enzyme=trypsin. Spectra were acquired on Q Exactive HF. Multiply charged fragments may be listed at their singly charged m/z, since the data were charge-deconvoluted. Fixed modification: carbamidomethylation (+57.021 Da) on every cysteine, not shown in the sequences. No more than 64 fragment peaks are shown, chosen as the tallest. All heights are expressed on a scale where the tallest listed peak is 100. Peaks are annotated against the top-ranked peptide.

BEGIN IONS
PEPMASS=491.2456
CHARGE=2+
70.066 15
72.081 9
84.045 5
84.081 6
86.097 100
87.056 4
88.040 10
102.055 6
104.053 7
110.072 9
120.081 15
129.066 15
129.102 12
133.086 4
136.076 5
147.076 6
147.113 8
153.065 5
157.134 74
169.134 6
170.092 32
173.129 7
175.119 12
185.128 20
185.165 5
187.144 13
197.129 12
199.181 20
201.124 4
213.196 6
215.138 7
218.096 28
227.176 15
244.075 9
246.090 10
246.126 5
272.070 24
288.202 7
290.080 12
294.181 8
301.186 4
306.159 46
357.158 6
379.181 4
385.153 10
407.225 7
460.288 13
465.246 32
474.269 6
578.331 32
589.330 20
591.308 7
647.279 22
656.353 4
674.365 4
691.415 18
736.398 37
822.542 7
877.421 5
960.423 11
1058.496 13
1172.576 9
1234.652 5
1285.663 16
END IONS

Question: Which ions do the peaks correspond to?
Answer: y1+ 175.119, y4+ 460.288, y5+ 589.330, y6+ 736.398, b2+ 246.090, a1+ 87.056, a2+ 218.096, immonium E-H2O 84.045, immonium L/I 86.097, immonium E 102.055, immonium M 104.053, immonium F 120.081

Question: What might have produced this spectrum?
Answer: NMFETIAR - confident, 99%

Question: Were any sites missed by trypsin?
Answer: It has none.

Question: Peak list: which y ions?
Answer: y1, y4, y5 and y6.